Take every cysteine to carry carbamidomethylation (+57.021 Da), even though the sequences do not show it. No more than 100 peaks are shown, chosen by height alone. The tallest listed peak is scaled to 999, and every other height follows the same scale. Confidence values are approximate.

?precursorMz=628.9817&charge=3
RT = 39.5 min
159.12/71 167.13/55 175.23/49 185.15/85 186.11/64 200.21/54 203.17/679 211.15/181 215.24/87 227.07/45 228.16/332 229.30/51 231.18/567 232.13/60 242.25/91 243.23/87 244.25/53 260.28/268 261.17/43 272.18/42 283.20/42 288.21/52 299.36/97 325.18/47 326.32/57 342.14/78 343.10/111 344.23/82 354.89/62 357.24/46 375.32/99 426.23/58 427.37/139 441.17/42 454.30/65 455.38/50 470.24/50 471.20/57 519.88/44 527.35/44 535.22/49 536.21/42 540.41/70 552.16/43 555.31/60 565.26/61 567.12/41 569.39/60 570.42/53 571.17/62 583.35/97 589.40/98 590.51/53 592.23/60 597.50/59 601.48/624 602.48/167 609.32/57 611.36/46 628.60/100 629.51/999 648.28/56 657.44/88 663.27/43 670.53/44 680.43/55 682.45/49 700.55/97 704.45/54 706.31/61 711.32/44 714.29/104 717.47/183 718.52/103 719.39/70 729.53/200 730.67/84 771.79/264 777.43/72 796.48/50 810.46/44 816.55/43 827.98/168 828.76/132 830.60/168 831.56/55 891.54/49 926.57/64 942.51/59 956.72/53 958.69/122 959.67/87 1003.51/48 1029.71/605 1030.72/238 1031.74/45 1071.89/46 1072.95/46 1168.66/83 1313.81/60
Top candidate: TELNNNQDQVKPEDLK
Assignment confidence: 99%
PTMs: none
Elemental formula: C78H129N23O31
Calculated monoisotopic mass: 1883.9225 Da
Mass error: +0.4 ppm
Protein: Cytochrome C6, putative (DR_A0275, Q9RYN5)
Protein positions: 238-253
Neutral mass: 1883.923 Da
Order taken from the database: T1-E2, N6-D8, Q9-V10, P12-E13, L15-K16
Ions assigned:
203.17,a2
601.48,y5
231.18,b2
260.28,y2
771.79,y13(2+)
729.53,y6
827.98,y14(2+)
602.48,y5 13C
375.32,y3
583.35,y5-18
242.25,y2-18
657.44,y11(2+)
730.67,y6 13C
555.31,b5-17
1313.81,y11
326.32,b3-18
956.72,y8
796.48,b7-18
682.45,b12-18(2+)
357.24,y3-18
810.46,y7-18
527.35,y9-18(2+)

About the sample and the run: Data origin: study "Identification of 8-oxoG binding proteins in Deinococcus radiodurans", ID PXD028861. Species of origin: Deinococcus radiodurans R1 = ATCC 13939 = DSM 20539. Cleaved with trypsin. Frag. method: HCD. Fragment tolerance: 0.5 m/z.